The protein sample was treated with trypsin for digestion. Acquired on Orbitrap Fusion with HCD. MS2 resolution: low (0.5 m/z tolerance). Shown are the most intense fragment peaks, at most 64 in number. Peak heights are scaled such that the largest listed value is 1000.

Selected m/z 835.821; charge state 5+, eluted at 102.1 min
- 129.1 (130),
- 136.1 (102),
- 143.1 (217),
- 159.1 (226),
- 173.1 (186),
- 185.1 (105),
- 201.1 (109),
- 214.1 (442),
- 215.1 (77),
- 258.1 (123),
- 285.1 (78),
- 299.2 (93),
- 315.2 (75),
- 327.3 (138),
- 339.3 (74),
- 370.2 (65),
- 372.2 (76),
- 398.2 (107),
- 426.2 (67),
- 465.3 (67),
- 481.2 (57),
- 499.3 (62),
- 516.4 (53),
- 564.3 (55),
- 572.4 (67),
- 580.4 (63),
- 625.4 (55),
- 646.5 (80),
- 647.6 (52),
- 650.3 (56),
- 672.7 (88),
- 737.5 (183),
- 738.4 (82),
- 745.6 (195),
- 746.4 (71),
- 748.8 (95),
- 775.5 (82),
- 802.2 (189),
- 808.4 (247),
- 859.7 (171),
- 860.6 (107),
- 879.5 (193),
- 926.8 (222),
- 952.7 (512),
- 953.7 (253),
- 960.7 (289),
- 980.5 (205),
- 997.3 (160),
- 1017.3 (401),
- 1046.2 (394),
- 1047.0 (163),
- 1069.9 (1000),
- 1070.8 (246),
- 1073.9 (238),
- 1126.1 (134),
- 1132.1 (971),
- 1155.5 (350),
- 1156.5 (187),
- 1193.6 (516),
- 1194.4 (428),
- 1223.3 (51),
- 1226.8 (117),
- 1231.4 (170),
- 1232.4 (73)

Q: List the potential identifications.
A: AAALATVNAWAEQTGMKEWLEGEDLSEELKKENPFLR
Probability correct: 0.99
Close rivals: none found

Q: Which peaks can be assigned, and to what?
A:
646.5  y5
775.5  y6
516.4  y8^2
745.6  y12^2
802.2  y13^2
859.7  y14^2
952.7  y16^2
1017.3  y17^2
1073.9  y18^2
1231.4  y20^2
926.8  y23^3
1046.2  y26^3
1069.9  y27^3
1155.5  y29^3
1193.6  y30^3
143.1  b2
214.1  b3
327.3  b4
398.2  b5
499.3  b6
481.2  b6-18
580.4  b7-18
299.2  a4
370.2  a5
159.1  immonium W

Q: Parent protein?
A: Cytoskeleton-associated protein 5 (Ckap5, A2AGT5), residues 959 to 995.

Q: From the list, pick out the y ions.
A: y5, y6, y8, y12, y13, y14, y16, y17, y18, y20, y23, y26, y27, y29 and y30.

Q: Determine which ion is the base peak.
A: Assignment for m/z 1069.9: y27^3, i.e. the last 27 residues (AEQTGMKEWLEGEDLSEELKKENPFLR), charge 3+.

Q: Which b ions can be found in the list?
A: b2, b3, b4, b5 and b6.